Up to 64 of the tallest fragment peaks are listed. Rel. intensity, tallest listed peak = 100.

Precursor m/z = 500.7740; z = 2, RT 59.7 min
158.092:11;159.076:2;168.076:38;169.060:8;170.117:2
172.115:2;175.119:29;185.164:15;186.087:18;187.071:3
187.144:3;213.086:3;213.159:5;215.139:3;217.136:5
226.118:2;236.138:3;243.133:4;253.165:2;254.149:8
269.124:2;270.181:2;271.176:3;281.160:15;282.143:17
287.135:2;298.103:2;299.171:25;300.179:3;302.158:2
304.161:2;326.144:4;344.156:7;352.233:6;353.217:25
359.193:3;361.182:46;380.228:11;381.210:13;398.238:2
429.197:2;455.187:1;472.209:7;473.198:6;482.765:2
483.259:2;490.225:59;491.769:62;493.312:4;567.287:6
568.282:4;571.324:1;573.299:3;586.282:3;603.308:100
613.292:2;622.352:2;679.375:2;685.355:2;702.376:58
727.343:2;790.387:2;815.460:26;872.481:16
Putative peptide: QGLVIEGER (confidence 99%)
Explained intensity: 86% | Backbone bonds with an ion: 8 of 8 | Measured neutral mass: 999.533 Da
Identified fragments:
158.092:11 [a2];159.076:2 [int EG-28];168.076:38 [b2-18];169.060:8 [b2-17];170.117:2 [none]
172.115:2 [none];175.119:29 [y1];185.164:15 [int LV-28];186.087:18 [b2];187.071:3 [int EG]
187.144:3 [none];213.086:3 [none];213.159:5 [int LV];215.139:3 [int IE-28];217.136:5 [none]
226.118:2 [none];236.138:3 [none];243.133:4 [int IE];253.165:2 [none];254.149:8 [none]
269.124:2 [none];270.181:2 [int GLV];271.176:3 [a3];281.160:15 [b3-18];282.143:17 [b3-17]
287.135:2 [y2-17];298.103:2 [none];299.171:25 [b3];300.179:3 [none];302.158:2 [y5^2]
304.161:2 [y2];326.144:4 [none];344.156:7 [y3-17];352.233:6 [none];353.217:25 [none]
359.193:3 [none];361.182:46 [y3];380.228:11 [b4-18];381.210:13 [b4-17];398.238:2 [b4]
429.197:2 [int IEGE];455.187:1 [none];472.209:7 [y4-18];473.198:6 [y4-17];482.765:2 [none]
483.259:2 [none];490.225:59 [y4];491.769:62 [prec-18^2];493.312:4 [b5-18];567.287:6 [none]
568.282:4 [none];571.324:1 [none];573.299:3 [none];586.282:3 [y5-17];603.308:100 [y5]
613.292:2 [none];622.352:2 [b6-18];679.375:2 [b7-18];685.355:2 [y6-17];702.376:58 [y6]
727.343:2 [none];790.387:2 [none];815.460:26 [y7];872.481:16 [y8]

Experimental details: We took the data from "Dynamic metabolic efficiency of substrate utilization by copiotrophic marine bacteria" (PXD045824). Organisms in this study: Alteromonas macleodii and Ruegeria pomeroyi DSS-3. Sample details: strain: DSS-3; material: cells; medium: acetate. The peptides result from digestion with trypsin. The peptides were measured on Orbitrap Fusion.